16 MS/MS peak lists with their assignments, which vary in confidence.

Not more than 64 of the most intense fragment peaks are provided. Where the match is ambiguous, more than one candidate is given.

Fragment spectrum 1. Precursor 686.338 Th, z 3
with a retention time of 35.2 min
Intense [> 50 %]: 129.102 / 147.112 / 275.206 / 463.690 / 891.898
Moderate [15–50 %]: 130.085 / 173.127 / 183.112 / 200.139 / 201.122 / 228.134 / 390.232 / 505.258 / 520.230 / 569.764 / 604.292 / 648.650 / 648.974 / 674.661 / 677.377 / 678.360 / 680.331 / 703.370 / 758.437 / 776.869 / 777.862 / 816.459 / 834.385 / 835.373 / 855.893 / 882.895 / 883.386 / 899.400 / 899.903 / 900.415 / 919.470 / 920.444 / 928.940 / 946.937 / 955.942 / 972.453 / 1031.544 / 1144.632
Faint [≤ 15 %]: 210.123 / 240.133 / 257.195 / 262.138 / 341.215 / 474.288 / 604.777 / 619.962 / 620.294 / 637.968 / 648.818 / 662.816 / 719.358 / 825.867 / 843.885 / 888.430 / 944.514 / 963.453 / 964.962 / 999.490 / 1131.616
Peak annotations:
ion	m/z
y1-H2O	129.10
y1-NH3	130.09
y1	147.11
a2	173.13
b2-H2O	183.11
b2	201.12
int GLG	228.13
b3-H2O	240.13
y2-H2O	257.20
y2	275.21
y3	390.23
b9²⁺	463.69
y4	505.26
b10²⁺	520.23
b11²⁺	569.76
b13²⁺	662.82
parent-H2O³⁺	680.33
b14²⁺	719.36
b15²⁺	776.87
b16²⁺	834.39
y15-NH3²⁺	835.37
y15²⁺	843.89
b17-H2O²⁺	882.90
b17²⁺	891.90
y8	919.47
y17²⁺	928.94
b18-H2O²⁺	946.94
b18²⁺	955.94
y18-H2O²⁺	963.45
y18²⁺	972.45
y10	1131.62
Peptide call: LSGLGHAHDLVSVIDDDKK + a calcium ion in place of two protons (+37.947 Da) (site open)
Estimated confidence: very likely

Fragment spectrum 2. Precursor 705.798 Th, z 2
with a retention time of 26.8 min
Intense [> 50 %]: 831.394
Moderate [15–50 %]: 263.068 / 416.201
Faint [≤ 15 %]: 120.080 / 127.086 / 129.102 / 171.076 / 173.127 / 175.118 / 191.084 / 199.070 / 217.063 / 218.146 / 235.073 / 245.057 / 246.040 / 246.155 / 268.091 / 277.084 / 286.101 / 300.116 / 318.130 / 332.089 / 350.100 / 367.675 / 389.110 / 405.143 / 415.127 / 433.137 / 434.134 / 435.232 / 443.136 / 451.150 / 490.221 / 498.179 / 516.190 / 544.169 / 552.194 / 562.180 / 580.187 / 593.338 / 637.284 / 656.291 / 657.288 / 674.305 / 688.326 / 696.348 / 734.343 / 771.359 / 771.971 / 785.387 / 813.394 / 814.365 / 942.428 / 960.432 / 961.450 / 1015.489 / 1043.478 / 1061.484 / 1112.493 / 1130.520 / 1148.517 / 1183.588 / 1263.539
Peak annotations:
ion	m/z
imm F	120.08
y1	175.12
b2-CH4SO	199.07
a2	235.07
b2-H2O	245.06
y2	246.16
b2	263.07
b3-CH4SO	286.10
int STE-H2O	300.12
int STE	318.13
b3-H2O	332.09
b3	350.10
y6²⁺	367.68
y7²⁺	416.20
b4-H2O	433.14
b4	451.15
y4	490.22
b5-CH4SO	516.19
a5	552.19
b5-H2O	562.18
b5	580.19
y5	637.28
int PPFS(+27.99)EA	657.29
y6	734.34
y7-NH3	814.37
y7	831.39
y8-H2O	942.43
y8	960.43
y9-H2O	1043.48
y9	1061.48
y10	1148.52
y11	1263.54
Peptide call: M(+15.99)DSTEPPFS(+27.99)EAR
Estimated confidence: very likely

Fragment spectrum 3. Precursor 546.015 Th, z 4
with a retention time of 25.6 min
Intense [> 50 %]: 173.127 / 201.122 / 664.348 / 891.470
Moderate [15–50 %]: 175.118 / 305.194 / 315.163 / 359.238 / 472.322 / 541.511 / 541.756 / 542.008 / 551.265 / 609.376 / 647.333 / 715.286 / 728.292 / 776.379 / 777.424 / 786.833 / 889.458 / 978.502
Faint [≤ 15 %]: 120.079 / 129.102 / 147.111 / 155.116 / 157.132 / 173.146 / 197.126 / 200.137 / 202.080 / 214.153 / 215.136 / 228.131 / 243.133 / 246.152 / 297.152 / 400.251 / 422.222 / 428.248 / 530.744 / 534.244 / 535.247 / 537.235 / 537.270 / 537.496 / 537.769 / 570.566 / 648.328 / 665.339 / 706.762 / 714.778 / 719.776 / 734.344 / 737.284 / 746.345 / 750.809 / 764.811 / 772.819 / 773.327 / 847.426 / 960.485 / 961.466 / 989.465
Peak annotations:
ion	m/z
y1	175.12
a2	214.15
y2	246.15
y5²⁺	305.19
y3	359.24
y4	472.32
parent-H2O⁴⁺	541.51
parent-NH3⁴⁺	541.76
parent-NH3⁴⁺ isotope	542.01
y5	609.38
b12-H2O²⁺	728.29
b13²⁺	786.83
Peptide call: QIQEHEQNTPETVHLIAR, carrying a calcium ion in place of two protons (+37.947 Da) at an undetermined site
Estimated confidence: toss-up

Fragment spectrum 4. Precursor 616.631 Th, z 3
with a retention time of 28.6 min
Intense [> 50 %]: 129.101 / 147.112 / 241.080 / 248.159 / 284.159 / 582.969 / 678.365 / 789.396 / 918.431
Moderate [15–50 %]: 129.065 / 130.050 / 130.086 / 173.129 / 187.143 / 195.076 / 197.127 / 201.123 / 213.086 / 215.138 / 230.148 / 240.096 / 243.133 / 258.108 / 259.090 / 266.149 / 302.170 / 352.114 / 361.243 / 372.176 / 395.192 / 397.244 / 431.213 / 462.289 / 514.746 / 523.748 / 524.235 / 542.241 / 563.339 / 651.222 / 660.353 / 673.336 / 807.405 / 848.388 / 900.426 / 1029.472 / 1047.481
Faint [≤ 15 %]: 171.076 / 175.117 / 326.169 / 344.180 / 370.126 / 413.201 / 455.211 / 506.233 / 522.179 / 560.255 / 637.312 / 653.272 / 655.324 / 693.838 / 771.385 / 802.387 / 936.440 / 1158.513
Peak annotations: none made
Peptide call: no confident match

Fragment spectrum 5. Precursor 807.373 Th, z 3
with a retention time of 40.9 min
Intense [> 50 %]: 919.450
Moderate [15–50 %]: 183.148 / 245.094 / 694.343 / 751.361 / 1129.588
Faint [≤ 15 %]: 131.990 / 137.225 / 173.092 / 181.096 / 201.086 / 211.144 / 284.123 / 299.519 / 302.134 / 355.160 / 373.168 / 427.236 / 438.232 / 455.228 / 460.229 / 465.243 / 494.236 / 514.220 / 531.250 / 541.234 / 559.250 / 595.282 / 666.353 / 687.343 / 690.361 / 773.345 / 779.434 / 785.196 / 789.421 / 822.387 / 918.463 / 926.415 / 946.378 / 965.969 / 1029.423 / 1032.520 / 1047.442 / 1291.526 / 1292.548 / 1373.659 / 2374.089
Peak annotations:
ion	m/z
a2	173.09
int PL-CO	183.15
b2	201.09
int PL	211.14
int PM(+15.99)	245.09
b3-H2O	284.12
b3	302.13
b4-H2O	355.16
b4	373.17
y3	438.23
int PM(+15.99)PL	455.23
y8²⁺	460.23
b5-H2O	541.23
b5	559.25
y12²⁺	687.34
y6	751.36
y7	822.39
y8	919.45
b10	946.38
b11-H2O	1029.42
y9	1032.52
b11	1047.44
y10	1129.59
b13	1291.53
y12	1373.66
Peptide call: AETAWGSGDATPM(+15.99)PLPAPTN(+0.98)QYK
Estimated confidence: very likely
Alternatives: AETAWGSGDATP(+15.99)MPLPAPTN(+0.98)QYK (long shot)
Positional isomers that this scan does not fully resolve.

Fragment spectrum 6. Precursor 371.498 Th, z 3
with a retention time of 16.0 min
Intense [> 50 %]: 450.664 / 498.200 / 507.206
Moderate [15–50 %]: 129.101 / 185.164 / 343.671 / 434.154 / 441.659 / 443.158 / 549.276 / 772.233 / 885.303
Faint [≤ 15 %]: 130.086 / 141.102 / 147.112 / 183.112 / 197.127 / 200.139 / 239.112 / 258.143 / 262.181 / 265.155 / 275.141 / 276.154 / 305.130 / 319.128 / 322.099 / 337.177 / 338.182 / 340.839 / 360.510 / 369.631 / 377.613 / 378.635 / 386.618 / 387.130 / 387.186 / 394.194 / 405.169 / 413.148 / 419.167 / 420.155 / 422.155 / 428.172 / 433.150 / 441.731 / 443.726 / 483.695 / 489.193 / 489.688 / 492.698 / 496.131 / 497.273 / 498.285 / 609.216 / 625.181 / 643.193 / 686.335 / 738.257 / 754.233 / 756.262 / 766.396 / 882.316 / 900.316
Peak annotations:
ion	m/z
y1-H2O	129.10
y1-NH3	130.09
y1	147.11
a2	185.16
y2-H2O	258.14
y2	276.15
y3-H2O	387.19
y7-H2O²⁺	413.15
y7²⁺	422.16
y8-H2O²⁺	441.66
y8²⁺	450.66
y9-H2O²⁺	498.20
y9²⁺	507.21
y8-H2O	882.32
y8	900.32
Peptide call: VLGAEEAEEK and a calcium ion in place of two protons (+37.947 Da), position not fixed by the fragments
Estimated confidence: very likely

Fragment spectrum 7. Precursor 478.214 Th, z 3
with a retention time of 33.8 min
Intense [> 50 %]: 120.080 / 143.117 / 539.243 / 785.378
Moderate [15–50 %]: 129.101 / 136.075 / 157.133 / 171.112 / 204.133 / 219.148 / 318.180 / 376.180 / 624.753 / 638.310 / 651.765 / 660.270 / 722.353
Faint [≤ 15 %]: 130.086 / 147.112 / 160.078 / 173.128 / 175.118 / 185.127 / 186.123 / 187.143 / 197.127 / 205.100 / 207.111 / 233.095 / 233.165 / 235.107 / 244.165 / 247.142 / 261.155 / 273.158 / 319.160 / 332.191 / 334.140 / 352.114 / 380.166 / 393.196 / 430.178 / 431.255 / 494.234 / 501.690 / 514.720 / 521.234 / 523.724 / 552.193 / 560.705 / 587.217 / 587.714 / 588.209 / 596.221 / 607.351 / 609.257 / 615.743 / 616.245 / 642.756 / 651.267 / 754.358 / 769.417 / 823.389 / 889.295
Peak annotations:
ion	m/z
y1-H2O	129.10
y1-NH3	130.09
imm Y	136.08
y1	147.11
a2	157.13
b2	185.13
a3	244.17
y2	261.16
y3	332.19
y4	431.26
y9-H2O²⁺	514.72
y9²⁺	523.72
y11-H2O²⁺	615.74
y11-NH3²⁺	616.25
y11²⁺	624.75
y12-H2O²⁺	651.27
y12-H2O²⁺ isotope	651.77
y12²⁺	660.27
Peptide call: LASDYDALDVANK + a calcium ion in place of two protons (+37.947 Da) (site open)
Estimated confidence: very likely

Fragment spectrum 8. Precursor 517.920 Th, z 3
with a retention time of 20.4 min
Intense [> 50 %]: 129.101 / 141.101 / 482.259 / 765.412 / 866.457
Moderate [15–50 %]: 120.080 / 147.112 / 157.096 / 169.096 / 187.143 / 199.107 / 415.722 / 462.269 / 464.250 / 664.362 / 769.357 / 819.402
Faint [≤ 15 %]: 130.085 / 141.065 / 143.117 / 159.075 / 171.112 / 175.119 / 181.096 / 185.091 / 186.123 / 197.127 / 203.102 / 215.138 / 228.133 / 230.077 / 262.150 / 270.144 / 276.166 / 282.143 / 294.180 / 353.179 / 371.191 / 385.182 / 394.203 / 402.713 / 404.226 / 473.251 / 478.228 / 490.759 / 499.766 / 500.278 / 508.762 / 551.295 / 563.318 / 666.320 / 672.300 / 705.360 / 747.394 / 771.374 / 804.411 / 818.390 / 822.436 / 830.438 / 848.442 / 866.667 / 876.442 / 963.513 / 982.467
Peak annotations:
ion	m/z
a2	129.10
b2	157.10
y1	175.12
b3	228.13
y2	262.15
y6²⁺	385.18
y4	478.23
b8-H2O	666.32
y5	672.30
y6	769.36
y8	982.47
Peptide call: GVADGGINVPH(+57.02)SESR
Estimated confidence: likely
Alternatives: GVADGGINVPHSE(+57.02)SR (long shot)
Positional isomers that this scan does not fully resolve.

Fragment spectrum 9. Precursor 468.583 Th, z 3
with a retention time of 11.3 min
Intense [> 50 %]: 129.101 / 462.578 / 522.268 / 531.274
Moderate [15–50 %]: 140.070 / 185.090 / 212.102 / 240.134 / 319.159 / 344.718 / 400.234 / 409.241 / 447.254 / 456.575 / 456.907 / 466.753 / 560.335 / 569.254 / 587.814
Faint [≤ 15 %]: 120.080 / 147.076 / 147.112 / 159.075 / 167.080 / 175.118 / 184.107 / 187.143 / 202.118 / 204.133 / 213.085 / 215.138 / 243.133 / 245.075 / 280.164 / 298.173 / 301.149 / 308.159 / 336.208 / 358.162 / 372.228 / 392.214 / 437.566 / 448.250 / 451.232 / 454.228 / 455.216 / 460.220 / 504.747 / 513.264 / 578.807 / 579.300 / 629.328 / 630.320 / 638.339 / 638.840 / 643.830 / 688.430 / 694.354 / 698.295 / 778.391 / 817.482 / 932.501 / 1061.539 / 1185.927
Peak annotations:
ion	m/z
y1-H2O	129.10
y1	147.11
int TI-CO	187.14
a2	202.12
b2-H2O	212.10
b2-NH3	213.09
int TI	215.14
int IE	243.13
int ED	245.08
y2-H2O	301.15
y2	319.16
y5-NH3²⁺	336.21
y5²⁺	344.72
y9³⁺	392.21
y6-H2O²⁺	400.23
y6²⁺	409.24
y3	447.25
b4-H2O	454.23
b4-NH3	455.22
parent-H2O³⁺	462.58
y7²⁺	466.75
y8-H2O²⁺	522.27
y8²⁺	531.27
y4	560.34
b5-H2O	569.25
y9-H2O²⁺	578.81
y9-NH3²⁺	579.30
y9²⁺	587.81
y10²⁺	638.34
y10²⁺ isotope	638.84
y5	688.43
b6-H2O	698.30
y6	817.48
y7	932.50
y8	1061.54
Peptide call: QTIEDEKLKD(+57.02)K
Estimated confidence: likely

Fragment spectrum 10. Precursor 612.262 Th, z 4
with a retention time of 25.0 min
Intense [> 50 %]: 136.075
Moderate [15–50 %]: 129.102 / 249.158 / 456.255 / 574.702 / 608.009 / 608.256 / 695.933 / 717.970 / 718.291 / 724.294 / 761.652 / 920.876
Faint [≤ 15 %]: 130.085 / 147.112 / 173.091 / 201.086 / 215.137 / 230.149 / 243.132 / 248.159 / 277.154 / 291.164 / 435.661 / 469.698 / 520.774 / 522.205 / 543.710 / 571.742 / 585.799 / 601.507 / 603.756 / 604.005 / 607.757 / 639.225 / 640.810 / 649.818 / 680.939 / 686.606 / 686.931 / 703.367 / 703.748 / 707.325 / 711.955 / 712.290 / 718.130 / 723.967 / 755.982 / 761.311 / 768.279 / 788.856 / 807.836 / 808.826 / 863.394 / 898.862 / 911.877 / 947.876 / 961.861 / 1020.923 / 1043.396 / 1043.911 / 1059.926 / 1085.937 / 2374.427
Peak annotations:
ion	m/z
y1-H2O	129.10
y1-NH3	130.09
imm Y	136.08
y1	147.11
int EA-CO	173.09
int EA	201.09
int IT	215.14
y2-H2O	230.15
int LE	243.13
y2	248.16
a2	249.16
b2	277.15
y7²⁺	456.26
y8²⁺	520.77
parent-H2O⁴⁺	607.76
parent-NH3⁴⁺	608.01
parent-NH3⁴⁺ isotope	608.26
y10-H2O²⁺	640.81
y10²⁺	649.82
y16³⁺	680.94
b16³⁺	695.93
y11²⁺	707.33
y17³⁺	723.97
y18³⁺	761.65
y12²⁺	788.86
y14-H2O²⁺	911.88
y14²⁺	920.88
y16²⁺	1020.92
b16²⁺	1043.40
Peptide call: YLEAEPEYDEEEHREQITK + a calcium ion in place of two protons (+37.947 Da) (site open)
Estimated confidence: very likely

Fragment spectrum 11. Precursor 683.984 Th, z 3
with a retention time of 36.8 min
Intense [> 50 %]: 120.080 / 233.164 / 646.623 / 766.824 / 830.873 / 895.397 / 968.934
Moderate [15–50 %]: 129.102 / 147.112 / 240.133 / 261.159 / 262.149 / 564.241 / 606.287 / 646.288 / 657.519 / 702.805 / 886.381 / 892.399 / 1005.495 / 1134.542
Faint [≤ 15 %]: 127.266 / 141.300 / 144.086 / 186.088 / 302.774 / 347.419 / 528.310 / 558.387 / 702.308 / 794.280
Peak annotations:
ion	m/z
imm F	120.08
a2	233.16
b2	261.16
y2	262.15
y9²⁺	564.24
y5	606.29
y15³⁺	646.29
y11²⁺	702.31
y12²⁺	766.82
y13²⁺	830.87
b14-NH3²⁺	886.38
y14²⁺	895.40
y15²⁺	968.93
Peptide call: IFEKEFELEQENTESR + a sodium ion in place of a proton (+21.982 Da) (site open)
Estimated confidence: very likely

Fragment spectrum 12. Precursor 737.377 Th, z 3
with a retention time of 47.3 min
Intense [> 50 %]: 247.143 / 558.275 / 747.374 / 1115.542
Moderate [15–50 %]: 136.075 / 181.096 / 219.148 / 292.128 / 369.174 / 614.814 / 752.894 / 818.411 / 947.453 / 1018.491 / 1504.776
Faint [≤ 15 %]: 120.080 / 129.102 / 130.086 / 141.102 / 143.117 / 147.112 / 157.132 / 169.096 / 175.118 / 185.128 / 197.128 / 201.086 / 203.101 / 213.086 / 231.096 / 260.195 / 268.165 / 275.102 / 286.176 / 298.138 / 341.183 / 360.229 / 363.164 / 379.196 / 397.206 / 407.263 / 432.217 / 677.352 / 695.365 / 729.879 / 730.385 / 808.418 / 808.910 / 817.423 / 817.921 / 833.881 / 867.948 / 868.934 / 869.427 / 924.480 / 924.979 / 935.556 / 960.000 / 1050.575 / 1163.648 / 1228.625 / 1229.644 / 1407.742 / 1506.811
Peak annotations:
ion	m/z
imm F	120.08
y1-H2O	129.10
y1-NH3	130.09
imm Y	136.08
y1	147.11
y2	260.20
int ALT-H2O	268.17
b2-NH3	275.10
int ALT	286.18
b2	292.13
b3	363.16
y3	407.26
y12-H2O²⁺	695.37
y13²⁺	752.89
y14-H2O²⁺	808.42
y14-NH3²⁺	808.91
y14²⁺	817.42
y14²⁺ isotope	817.92
y15²⁺	867.95
y16²⁺	924.48
y16²⁺ isotope	924.98
y8	935.56
y17²⁺	960.00
y9	1050.58
y12	1407.74
y13	1504.78
Peptide call: YQALTEPS(+27.99)ELDTGKELFIK
Estimated confidence: very likely

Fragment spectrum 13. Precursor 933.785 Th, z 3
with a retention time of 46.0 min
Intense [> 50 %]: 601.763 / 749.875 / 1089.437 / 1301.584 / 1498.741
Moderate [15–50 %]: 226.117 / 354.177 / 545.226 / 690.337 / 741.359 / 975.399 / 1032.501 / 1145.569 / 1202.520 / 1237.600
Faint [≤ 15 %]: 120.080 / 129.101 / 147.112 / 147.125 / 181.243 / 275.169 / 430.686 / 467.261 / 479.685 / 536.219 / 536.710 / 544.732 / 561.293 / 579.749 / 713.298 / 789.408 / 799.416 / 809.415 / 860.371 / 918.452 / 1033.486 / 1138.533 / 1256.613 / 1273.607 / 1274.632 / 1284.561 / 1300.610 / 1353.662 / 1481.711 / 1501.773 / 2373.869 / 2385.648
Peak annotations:
ion	m/z
imm F	120.08
y1-H2O	129.10
y1	147.11
int PQ	226.12
y2	275.17
int PQQ	354.18
b7²⁺	430.69
int PQQL	467.26
b8-NH3²⁺	479.69
b9-H2O²⁺	536.22
b9-NH3²⁺	536.71
b9²⁺	545.23
y5	561.29
b10²⁺	601.76
y6	690.34
b6	713.30
y13-NH3²⁺	741.36
y13²⁺	749.88
y7	789.41
y14²⁺	799.42
b7	860.37
y8	918.45
b8	975.40
y9	1032.50
b9	1089.44
y10	1145.57
b10	1202.52
y11-NH3	1256.61
b11-NH3	1284.56
b11	1301.58
y13-NH3	1481.71
y13	1498.74
Peptide call: HSM(+15.99)LNNFN(+0.98)NIVPQQLNEVENTAQK
Estimated confidence: very likely

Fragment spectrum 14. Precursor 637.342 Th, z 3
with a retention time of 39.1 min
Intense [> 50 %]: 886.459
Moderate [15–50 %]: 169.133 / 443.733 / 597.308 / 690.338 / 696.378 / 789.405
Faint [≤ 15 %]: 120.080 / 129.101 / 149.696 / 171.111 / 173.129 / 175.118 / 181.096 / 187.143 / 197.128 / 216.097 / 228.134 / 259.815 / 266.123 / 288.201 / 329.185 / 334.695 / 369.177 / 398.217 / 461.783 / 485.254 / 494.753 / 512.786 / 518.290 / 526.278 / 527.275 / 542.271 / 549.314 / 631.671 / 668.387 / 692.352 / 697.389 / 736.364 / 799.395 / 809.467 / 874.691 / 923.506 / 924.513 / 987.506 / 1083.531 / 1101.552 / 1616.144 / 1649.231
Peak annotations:
ion	m/z
imm F	120.08
int PV-CO	169.13
int AV	171.11
y1	175.12
int PV	197.13
int NT	216.10
int LN	228.13
int HQ	266.12
y2	288.20
int PVD(+57.02)	369.18
b3	398.22
y7²⁺	443.73
y8-H2O²⁺	485.25
y4	518.29
b4	526.28
y9-H2O²⁺	542.27
b5	597.31
parent-NH3³⁺	631.67
a6	668.39
y5	690.34
b6	696.38
y6	789.41
b7	809.47
y7	886.46
b8	923.51
b8 isotope	924.51
y8	987.51
y9-H2O	1083.53
y9	1101.55
Peptide call: FLHQAVLNTPVD(+57.02)TEIR
Estimated confidence: likely

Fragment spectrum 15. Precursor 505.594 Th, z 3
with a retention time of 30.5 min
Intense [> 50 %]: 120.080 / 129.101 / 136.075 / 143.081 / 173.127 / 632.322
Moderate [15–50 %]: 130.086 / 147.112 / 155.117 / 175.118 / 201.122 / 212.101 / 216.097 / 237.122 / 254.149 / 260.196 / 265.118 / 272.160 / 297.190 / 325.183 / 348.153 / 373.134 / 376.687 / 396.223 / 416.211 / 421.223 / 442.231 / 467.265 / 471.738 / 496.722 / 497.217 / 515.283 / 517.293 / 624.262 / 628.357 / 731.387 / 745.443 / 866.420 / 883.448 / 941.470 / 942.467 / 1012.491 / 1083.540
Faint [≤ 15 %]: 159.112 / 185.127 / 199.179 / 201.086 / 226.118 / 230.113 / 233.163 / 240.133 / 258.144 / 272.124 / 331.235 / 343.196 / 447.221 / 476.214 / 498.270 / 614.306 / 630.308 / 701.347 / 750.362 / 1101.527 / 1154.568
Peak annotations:
ion	m/z
y1-H2O	129.10
y1-NH3	130.09
b2	143.08
y1	147.11
b3-H2O	212.10
b3	230.11
int ASL-H2O	254.15
y2	260.20
int AAE	272.12
int ASL	272.16
b4-H2O	325.18
y3	331.24
b4	343.20
int DGEA	373.13
b5-H2O	396.22
y9-H2O²⁺	442.23
b6-H2O	467.27
y5	517.29
b7	614.31
y6	632.32
b8	701.35
y7	731.39
b10	883.45
y10-H2O	1012.49
y11	1101.53
y12-H2O	1154.57
Peptide call: AASLAAEST(-18.01)VDGEAIK
Estimated confidence: toss-up
Alternatives: AASLAAES(-18.01)TVDGEAIK (long shot); AASLAAE(-18.01)STVDGEAIK (long shot)
Positional isomers that this scan does not fully resolve.

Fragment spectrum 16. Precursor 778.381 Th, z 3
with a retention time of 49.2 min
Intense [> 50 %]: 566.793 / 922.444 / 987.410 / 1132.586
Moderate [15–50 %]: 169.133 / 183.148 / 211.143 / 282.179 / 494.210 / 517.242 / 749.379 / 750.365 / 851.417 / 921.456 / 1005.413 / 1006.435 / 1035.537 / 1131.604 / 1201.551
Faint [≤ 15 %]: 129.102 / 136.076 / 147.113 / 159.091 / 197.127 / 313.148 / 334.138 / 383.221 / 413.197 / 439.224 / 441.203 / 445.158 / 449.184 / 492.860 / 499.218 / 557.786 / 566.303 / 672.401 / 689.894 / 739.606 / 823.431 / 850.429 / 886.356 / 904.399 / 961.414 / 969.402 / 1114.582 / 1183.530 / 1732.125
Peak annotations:
ion	m/z
y1-H2O	129.10
imm Y	136.08
y1	147.11
imm W	159.09
int PV-CO	169.13
int PL-CO	183.15
int PV	197.13
int PL	211.14
int PLA	282.18
b4-H2O	313.15
y3	439.22
b5	517.24
y10-H2O²⁺	557.79
y10²⁺	566.79
y6	750.37
y7	851.42
b10-H2O	886.36
y8	922.44
b11-H2O	987.41
b11	1005.41
y9	1035.54
y10-H2O	1114.58
y10	1132.59
b13-H2O	1183.53
b13	1201.55
Peptide call: TGTAWGSGDATPVPLATPVN(+0.98)EYK
Estimated confidence: very likely

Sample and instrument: The origin of the sample is Caenorhabditis elegans. Experimental condition: material: embryos; treatment: heat stress (26 °C); extract: GFP-Trap immunoprecipitation. The protease here was trypsin. Fragmentation: HCD; instrument: Orbitrap Exploris 480.